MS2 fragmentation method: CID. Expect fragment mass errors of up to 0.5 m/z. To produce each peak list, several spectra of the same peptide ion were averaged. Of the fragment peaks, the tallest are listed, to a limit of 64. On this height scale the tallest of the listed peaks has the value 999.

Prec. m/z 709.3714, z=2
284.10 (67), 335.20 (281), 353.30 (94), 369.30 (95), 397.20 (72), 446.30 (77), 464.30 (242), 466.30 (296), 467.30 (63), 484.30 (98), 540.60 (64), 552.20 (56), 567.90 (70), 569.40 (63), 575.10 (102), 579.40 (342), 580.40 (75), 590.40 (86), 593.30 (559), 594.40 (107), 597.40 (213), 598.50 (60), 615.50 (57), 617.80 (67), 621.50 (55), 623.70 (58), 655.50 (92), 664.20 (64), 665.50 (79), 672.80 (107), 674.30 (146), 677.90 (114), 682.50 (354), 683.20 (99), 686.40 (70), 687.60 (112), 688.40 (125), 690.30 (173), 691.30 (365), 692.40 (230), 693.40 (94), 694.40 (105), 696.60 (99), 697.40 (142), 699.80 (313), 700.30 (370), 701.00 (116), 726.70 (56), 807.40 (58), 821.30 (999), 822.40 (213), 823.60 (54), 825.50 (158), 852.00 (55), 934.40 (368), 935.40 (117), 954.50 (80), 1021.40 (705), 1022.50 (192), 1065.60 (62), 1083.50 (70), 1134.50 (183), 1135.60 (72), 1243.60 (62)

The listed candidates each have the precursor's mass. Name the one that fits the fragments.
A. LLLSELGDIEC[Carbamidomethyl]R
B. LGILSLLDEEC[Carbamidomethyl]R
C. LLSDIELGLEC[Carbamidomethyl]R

LGILSLLDEEC[Carbamidomethyl]R, labeled B. b and y ion matches: 7 for A, 17 for B and 5 for C.

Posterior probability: 99%
Fragment assignments: 284.10 [b3], 335.20 [y2], 369.30 [a4], 397.20 [b4], 446.30 [y3-H2O], 464.30 [y3], 466.30 [b5-H2O], 484.30 [b5], 567.90 [y9(2+)], 569.40 [a6], 579.40 [b6-H2O], 593.30 [y4], 594.40 [y4+i], 597.40 [b6], 598.50 [b6+i], 682.50 [a7], 690.30 [y5-H2O], 700.30 [p-H2O(2+)], 807.40 [b8-H2O], 821.30 [y6], 822.40 [y6+i], 825.50 [b8], 934.40 [y7], 935.40 [y7+i], 954.50 [b9], 1021.40 [y8], 1022.50 [y8+i], 1065.60 [b10-H2O], 1083.50 [b10], 1134.50 [y9], 1135.60 [y9+i], 1243.60 [b11]